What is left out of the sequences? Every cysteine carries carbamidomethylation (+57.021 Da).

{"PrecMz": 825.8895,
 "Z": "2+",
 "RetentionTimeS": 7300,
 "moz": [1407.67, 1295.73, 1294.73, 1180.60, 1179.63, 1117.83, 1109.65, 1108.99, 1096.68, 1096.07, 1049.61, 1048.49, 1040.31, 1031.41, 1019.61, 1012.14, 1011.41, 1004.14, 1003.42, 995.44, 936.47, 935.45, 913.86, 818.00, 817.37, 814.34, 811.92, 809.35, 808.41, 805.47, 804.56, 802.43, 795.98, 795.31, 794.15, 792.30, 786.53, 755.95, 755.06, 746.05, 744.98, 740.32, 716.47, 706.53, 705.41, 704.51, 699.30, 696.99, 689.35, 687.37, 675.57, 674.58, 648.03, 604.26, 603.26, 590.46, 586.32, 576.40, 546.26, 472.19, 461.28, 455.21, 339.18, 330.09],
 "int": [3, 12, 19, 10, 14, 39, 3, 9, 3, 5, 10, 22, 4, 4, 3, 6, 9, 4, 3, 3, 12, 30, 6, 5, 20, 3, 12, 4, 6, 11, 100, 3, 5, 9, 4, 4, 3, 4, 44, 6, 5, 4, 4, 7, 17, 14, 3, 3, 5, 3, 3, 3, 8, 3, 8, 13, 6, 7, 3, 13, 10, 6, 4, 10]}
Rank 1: [Carbamyl]-VTLDMLDDEDWKK
Est. probability: 0.80
Lower-ranked matches: other 0.20
Observed mass: 1649.764 Da
Interpreted peaks:
  339.18 b3-H2O+
  455.21 b4-NH3+
  461.28 y3+
  472.19 b4+
  576.40 y4+
  586.32 b5-NH3+
  590.46 y9++
  603.26 b5+
  604.26 b5+ isotope
  648.03 y10++
  687.37 y5-H2O+
  704.51 y11++
  705.41 y5+
  706.53 y5+ isotope
  716.47 b6+
  755.06 y12++
  802.43 y6-H2O+
  935.45 y7+
  936.47 y7+ isotope
  1031.41 y8-NH3+
  1048.49 y8+
  1049.61 y8+ isotope
  1179.63 y9+
  1180.60 y9+ isotope
  1294.73 y10+
  1295.73 y10+ isotope
  1407.67 y11+

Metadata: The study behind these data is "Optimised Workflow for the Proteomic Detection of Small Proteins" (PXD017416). Organism(s): Bacillus subtilis subsp. subtilis str. 168. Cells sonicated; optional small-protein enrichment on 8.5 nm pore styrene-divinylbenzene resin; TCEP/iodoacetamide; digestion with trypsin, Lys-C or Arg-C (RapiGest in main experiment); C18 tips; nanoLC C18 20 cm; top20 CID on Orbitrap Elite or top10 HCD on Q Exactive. Recorded for this sample: strain: 168 trp+; material: cells; extract: Lys-C digest; method: LTQ Orbitrap Elite, CID. Proteins were digested with trypsin. The technique used to fragment the peptides was CID. Fragment masses are of low resolution, good to about 0.5 m/z.